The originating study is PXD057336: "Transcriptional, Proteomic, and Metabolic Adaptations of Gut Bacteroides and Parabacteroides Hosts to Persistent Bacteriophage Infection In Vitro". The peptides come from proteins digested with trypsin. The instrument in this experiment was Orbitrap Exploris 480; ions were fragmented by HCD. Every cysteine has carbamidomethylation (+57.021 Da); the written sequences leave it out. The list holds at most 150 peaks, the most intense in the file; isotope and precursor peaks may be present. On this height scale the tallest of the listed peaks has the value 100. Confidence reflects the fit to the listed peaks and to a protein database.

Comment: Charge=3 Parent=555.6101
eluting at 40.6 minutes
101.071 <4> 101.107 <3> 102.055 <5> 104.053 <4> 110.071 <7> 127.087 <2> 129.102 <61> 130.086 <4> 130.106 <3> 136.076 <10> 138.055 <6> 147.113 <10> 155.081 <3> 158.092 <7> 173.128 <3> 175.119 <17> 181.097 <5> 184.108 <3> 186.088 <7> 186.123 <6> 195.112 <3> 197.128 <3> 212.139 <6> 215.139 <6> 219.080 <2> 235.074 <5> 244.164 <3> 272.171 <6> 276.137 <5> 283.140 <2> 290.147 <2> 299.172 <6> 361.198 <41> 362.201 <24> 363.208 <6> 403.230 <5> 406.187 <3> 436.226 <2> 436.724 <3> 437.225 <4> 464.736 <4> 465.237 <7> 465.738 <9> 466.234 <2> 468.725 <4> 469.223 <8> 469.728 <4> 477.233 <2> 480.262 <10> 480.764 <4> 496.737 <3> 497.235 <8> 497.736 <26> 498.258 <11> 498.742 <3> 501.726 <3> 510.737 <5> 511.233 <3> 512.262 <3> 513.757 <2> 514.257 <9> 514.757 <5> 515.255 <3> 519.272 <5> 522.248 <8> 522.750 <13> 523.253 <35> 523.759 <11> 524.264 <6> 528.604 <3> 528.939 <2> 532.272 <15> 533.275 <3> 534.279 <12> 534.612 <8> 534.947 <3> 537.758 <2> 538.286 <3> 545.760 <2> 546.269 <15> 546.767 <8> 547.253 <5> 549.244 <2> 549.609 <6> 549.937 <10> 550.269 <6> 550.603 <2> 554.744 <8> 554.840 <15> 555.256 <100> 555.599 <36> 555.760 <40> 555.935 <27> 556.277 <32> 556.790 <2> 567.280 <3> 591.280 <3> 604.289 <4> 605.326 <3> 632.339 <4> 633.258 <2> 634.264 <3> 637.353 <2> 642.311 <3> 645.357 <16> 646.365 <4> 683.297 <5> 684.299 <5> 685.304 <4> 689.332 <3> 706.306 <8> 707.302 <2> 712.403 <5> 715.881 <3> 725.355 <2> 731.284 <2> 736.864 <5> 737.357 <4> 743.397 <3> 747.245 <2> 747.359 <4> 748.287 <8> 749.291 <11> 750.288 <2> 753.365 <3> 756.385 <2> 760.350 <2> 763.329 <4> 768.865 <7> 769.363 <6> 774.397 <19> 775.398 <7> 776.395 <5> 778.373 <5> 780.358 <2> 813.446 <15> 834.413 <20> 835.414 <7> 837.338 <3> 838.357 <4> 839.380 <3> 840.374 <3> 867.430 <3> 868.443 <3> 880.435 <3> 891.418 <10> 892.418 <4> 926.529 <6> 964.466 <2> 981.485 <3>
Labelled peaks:
mz,ion
175.119,y1 +R
290.147,y2 +D
403.230,y3 +I
532.272,y4 +E
645.357,y5 +I
774.397,y6 +E
480.262,y8^2+ +GK
725.355,y12^2+
768.865,y13^2+ +S
591.280,b5
706.306,b6 +D
763.329,b7 +G
891.418,b8 +K
510.737,b9^2+ +E
567.280,b10^2+ +I
158.092,y1-NH3
514.257,y4-H2O
756.385,y6-H2O
736.864,y13-CH4SO^2+
760.350,y13-NH3^2+
299.172,b3-CH4SO
642.311,b6-CH4SO
501.726,b9-H2O^2+
101.107,a1
534.279,parent-CH4SO^3+
549.609,parent-H2O^3+
549.937,parent-NH3^3+
102.055,immonium E
104.053,immonium M
480.764,y8^2+ M+1
515.255,y4-H2O M+1
533.275,y4 M+1
534.612,parent-CH4SO^3+ M+1
534.947,parent-CH4SO^3+ M+2
550.269,parent-NH3^3+ M+1
550.603,parent-NH3^3+ M+2
646.365,y5 M+1
769.363,y13^2+ M+1
775.398,y6 M+1
776.395,y6 M+2
892.418,b8 M+1
Candidates, best first:
1. KSM[Oxidation]EVDGKEIEIDR	0.99
Mods: oxidation on M3
Intensity explained: 22%
Cleavages seen: 11 of 13
Precursor neutral mass: 1663.808 Da